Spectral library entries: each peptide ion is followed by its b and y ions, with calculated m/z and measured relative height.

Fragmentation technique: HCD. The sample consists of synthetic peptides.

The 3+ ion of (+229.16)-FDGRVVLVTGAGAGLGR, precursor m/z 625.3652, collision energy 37
175.1190: 48 y1 / 232.1404: 8 y2 / 345.2245: 3 y3 / 353.1977: 37 b4^2 / 377.2386: 14 b1
402.2459: 16 y4 / 402.7319: 9 b5^2 / 452.2661: 20 b6^2 / 473.2831: 7 y5 / 492.2656: 62 b2
508.8082: 26 b7^2 / 530.3045: 24 y6 / 549.2870: 10 b3 / 558.3423: 13 b8^2 / 601.3416: 15 y7
608.8662: 8 b9^2 / 637.3770: 28 b10^2 / 658.3631: 55 y8 / 672.8955: 20 b11^2 / 691.9150: 91 y15^2
701.4062: 62 b12^2 / 705.3881: 3 b4 / 736.9248: 22 b13^2 / 749.4285: 8 y16^2 / 759.4108: 100 y9
765.4355: 45 b14^2 / 804.4565: 4 b5 / 821.9775: 3 b15^2 / 850.4883: 12 b16^2 / 858.4792: 82 y10
903.5250: 4 b6 / 971.5632: 43 y11 / 1016.6090: 6 b7 / 1070.6317: 25 y12 / 1115.6775: 5 b8
1169.7001: 23 y13 / 1344.7837: 3 b11 / 1401.8052: 2 b12 / 1529.8638: 3 b14

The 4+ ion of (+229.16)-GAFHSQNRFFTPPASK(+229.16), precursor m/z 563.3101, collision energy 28
232.1575: 1 y2^2 / 316.2025: 15 y4^2 / 321.6817: 6 b4^2 / 364.7289: 100 y5^2 / 376.2757: 5 y1
415.2527: 1 y6^2 / 425.5579: 2 b9^3 / 463.3078: 19 y2 / 474.5807: 5 b10^3 / 505.2972: 5 b3
508.2633: 26 b11^3 / 534.3448: 15 y3 / 540.6142: 13 b12^3 / 572.9651: 2 b13^3 / 596.6442: 4 b14^3
631.3976: 29 y4 / 637.8333: 1 b9^2 / 697.3931: 2 y10^2 / 711.3674: 5 b10^2 / 728.4504: 4 y5
761.4224: 2 y11^2 / 761.8913: 33 b11^2 / 804.9384: 3 y12^2

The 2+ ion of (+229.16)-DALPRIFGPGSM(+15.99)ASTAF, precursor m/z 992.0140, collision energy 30
166.0863: 13 y1 / 237.1234: 15 y2 / 338.1711: 5 y3 / 345.1971: 100 b1 / 416.2343: 50 b2
425.2031: 3 y4 / 529.3184: 97 b3 / 550.3267: 6 b8^2 / 598.8531: 2 b9^2 / 627.3638: 3 b10^2
670.8798: 14 b11^2 / 744.3975: 22 b12^2 / 779.9161: 27 b13^2 / 823.4321: 42 b14^2 / 873.9559: 60 b15^2
884.3818: 7 y9 / 909.4745: 72 b16^2 / 941.4033: 14 y10 / 1042.6246: 25 b7 / 1099.6461: 17 b8
1340.7524: 5 b11 / 1454.7097: 12 y14 / 1487.7878: 4 b12 / 1638.8308: 8 y16

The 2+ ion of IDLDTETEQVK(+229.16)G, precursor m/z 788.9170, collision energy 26
229.1183: 23 b2 / 342.2024: 9 b3 / 433.2972: 86 y2 / 457.2293: 23 b4 / 532.3656: 41 y3
558.2770: 9 b5 / 560.8060: 5 y8^2 / 660.4242: 59 y4 / 674.8615: 9 y10^2 / 687.3196: 18 b6
751.4010: 32 b11^2 / 890.5145: 100 y6 / 917.4099: 9 b8 / 1019.5571: 50 y7 / 1045.4684: 18 b9
1120.6047: 36 y8 / 1144.5369: 18 b10 / 1235.6317: 27 y9

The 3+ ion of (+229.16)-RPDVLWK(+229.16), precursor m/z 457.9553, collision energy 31
193.6393: 3 b1^2 / 281.6812: 2 y2^2 / 299.6791: 100 b3^2 / 349.2133: 8 b4^2 / 376.2757: 21 y1
386.2713: 2 b1 / 405.7554: 9 b5^2 / 498.7950: 4 b6^2 / 562.3550: 34 y2 / 598.3510: 4 b3
675.4391: 13 y3 / 697.4194: 3 b4 / 774.5075: 25 y4 / 810.5035: 3 b5 / 986.5872: 2 y6
996.5828: 1 b6

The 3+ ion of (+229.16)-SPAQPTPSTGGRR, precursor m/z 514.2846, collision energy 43
175.1190: 58 y1 / 273.6590: 3 y5^2 / 317.2022: 56 b1 / 331.2201: 3 y2 / 365.7014: 27 y7^2
414.2550: 3 b2 / 416.2252: 2 y8^2 / 445.2630: 4 y4 / 464.7516: 6 y9^2 / 485.2921: 100 b3
546.3107: 5 y5 / 613.3507: 91 b4 / 633.3427: 10 y6 / 683.8674: 2 b12^2 / 730.3954: 26 y7
811.4511: 2 b6 / 928.4959: 5 y9

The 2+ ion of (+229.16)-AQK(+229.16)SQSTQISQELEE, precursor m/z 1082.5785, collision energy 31
148.0604: 1 y1 / 277.1030: 2 y2 / 301.2073: 5 b1 / 390.1871: 3 y3 / 429.2659: 3 b2
519.2297: 2 y4 / 595.3507: 7 b7^2 / 647.2883: 2 y5 / 659.3800: 48 b8^2 / 715.9220: 52 b9^2
734.3203: 2 y6 / 759.4380: 28 b10^2 / 786.5238: 5 b3 / 823.4673: 33 b11^2 / 873.5558: 2 b4
887.9886: 100 b12^2 / 944.5306: 42 b13^2 / 1001.6144: 5 b5 / 1009.0519: 44 b14^2 / 1088.6465: 4 b6
1189.6941: 3 b7 / 1317.7527: 5 b8 / 1430.8368: 5 b9 / 1517.8688: 2 b10

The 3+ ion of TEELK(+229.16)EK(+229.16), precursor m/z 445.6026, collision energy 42
231.0975: 100 b2 / 360.1401: 14 b3 / 376.2757: 86 y1 / 431.7917: 78 y3^2 / 488.3338: 65 y4^2
505.3183: 85 y2 / 552.8551: 83 y5^2 / 617.3764: 9 y6^2

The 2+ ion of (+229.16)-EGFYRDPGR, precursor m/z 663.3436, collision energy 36
175.1190: 13 y1 / 329.1932: 100 y3 / 359.2128: 3 b1 / 416.2343: 1 b2 / 441.7372: 1 b5^2
444.2201: 1 y4 / 484.2408: 2 y8^2 / 499.2507: 8 b6^2 / 563.3027: 2 b3 / 576.2878: 1 b8^2
726.3660: 2 b4 / 882.4671: 4 b5 / 967.4744: 1 y8 / 997.4941: 61 b6 / 1151.5682: 3 b8